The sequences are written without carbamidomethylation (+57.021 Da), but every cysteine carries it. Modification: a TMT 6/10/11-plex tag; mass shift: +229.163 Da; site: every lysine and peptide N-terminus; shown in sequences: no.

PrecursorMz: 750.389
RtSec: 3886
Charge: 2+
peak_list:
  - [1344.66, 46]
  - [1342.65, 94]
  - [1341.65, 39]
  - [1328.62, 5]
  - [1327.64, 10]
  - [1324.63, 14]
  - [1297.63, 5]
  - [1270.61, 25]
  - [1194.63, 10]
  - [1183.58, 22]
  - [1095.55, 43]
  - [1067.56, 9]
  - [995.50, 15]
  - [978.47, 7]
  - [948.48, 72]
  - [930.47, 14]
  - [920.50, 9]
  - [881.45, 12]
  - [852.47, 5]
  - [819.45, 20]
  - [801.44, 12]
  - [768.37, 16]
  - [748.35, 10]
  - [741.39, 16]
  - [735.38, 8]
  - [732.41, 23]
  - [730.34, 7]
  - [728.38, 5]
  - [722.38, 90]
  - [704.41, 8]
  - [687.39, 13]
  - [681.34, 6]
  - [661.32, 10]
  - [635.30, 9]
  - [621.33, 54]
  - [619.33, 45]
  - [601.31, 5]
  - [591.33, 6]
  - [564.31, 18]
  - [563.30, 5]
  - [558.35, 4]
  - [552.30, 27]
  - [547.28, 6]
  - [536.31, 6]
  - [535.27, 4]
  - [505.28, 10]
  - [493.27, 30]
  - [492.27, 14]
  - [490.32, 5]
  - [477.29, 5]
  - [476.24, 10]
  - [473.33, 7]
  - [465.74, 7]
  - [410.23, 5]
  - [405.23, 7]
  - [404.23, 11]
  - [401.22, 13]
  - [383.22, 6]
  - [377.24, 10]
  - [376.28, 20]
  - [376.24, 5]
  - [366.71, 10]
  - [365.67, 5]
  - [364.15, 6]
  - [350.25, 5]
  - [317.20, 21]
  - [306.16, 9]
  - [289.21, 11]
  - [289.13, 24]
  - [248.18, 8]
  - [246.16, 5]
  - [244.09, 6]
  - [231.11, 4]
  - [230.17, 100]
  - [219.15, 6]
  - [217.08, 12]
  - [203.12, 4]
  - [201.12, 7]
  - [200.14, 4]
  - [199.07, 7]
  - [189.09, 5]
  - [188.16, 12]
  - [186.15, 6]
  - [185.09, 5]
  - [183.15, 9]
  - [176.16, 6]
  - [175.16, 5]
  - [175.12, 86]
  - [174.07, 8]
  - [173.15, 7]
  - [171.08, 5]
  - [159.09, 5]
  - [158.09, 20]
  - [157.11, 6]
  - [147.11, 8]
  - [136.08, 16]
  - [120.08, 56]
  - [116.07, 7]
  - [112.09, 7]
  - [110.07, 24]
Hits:
- SSTNLSEFVMR (prob. 99%)
Mods: only the fixed ones
Chemical formula: C61[13C]4H107N16[15N]O21S
Explained intensity: 48%
Cleavages seen: 10 of 10
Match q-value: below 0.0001
From protein: FAST kinase domain-containing protein 5, mitochondrial (FASTKD5, Q7L8L6)
Location: 328-338
Observed mass: 1498.763 Da
Fragment matches:
175.12  y1
306.16  y2
405.23  y3
552.30  y4
681.34  y5
768.37  y6
881.45  y7
995.50  y8
1183.58  y10
317.20  b1
404.23  b2
505.28  b3
619.33  b4
732.41  b5
819.45  b6
948.48  b7
1095.55  b8
1194.63  b9
157.11  y1-H2O
158.09  y1-NH3
289.13  y2-NH3
535.27  y4-NH3
978.47  y8-NH3
601.31  b4-H2O
801.44  b6-H2O
930.47  b7-H2O
289.21  a1
376.24  a2
477.29  a3
591.33  a4
704.41  a5
1067.56  a8
741.39  parent-H2O++
364.15  SEF internal
112.09  imm R-NH3
120.08  imm F
230.17  intact tag

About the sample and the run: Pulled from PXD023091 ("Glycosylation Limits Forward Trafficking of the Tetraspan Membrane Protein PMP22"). organism=Homo sapiens. The study asks how N-glycosylation and ER quality control factors limit plasma membrane trafficking of PMP22 and its Charcot-Marie-Tooth disease variants. Myc-tagged wild type, glycosylation-deficient N41Q and unstable L16P PMP22 were expressed in HEK293 cells and co-immunoprecipitated with anti-myc beads; interacting proteins were quantified by TMT 6-plex against mock (untagged) controls. The digestion used trypsin. The fragmentation method was HCD.